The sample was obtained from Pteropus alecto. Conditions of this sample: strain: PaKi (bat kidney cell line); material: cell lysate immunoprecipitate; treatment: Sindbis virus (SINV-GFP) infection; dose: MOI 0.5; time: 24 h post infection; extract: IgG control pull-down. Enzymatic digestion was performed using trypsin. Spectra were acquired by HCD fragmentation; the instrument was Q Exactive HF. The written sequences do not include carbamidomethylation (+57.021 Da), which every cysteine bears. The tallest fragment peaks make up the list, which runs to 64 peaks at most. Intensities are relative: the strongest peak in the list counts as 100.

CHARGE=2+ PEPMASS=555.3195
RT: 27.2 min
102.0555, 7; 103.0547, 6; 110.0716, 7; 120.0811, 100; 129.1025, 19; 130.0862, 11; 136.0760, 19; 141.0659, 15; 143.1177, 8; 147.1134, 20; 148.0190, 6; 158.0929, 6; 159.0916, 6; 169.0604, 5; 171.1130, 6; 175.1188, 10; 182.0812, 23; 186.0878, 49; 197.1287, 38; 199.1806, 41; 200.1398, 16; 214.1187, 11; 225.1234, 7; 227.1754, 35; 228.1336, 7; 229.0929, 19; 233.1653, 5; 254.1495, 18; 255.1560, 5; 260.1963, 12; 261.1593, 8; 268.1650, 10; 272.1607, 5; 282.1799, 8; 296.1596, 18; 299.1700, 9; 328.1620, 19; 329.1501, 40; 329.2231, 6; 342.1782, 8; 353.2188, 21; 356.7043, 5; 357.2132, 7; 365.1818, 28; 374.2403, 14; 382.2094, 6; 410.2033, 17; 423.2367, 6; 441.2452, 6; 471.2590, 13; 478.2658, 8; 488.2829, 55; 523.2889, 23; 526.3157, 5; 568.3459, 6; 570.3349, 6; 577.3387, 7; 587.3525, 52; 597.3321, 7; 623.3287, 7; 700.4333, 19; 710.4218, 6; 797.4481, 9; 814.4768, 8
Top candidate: (-17.03)-QLANLVNNLK 0.99
Modifications: cyclisation to pyroglutamate on the N-terminus | Molecular formula: C49H84N14O15 | Calculated mass: 1108.6241 Da | Share of listed intensity explained: 40% | Backbone bonds with an ion: 8 of 9 | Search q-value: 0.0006 | Residues whose order the peaks leave open: Q1-L2
Ions assigned: y1-H2O+ at 129.1025; y1-NH3+ at 130.0862; y1+ at 147.1134; a2+ at 197.1287; b2+ at 225.1234; y2+ at 260.1963; a3+ at 268.1650; b3+ at 296.1596; LAN internal at 299.1700; VNN internal at 328.1620; NNL internal at 342.1782; y3-NH3+ at 357.2132; y3+ at 374.2403; a4+ at 382.2094; b4+ at 410.2033; NLVN internal at 441.2452; y4-NH3+ at 471.2590; y4+ at 488.2829; b5+ at 523.2889; y5+ at 587.3525; y6+ at 700.4333; y7-NH3+ at 797.4481; y7+ at 814.4768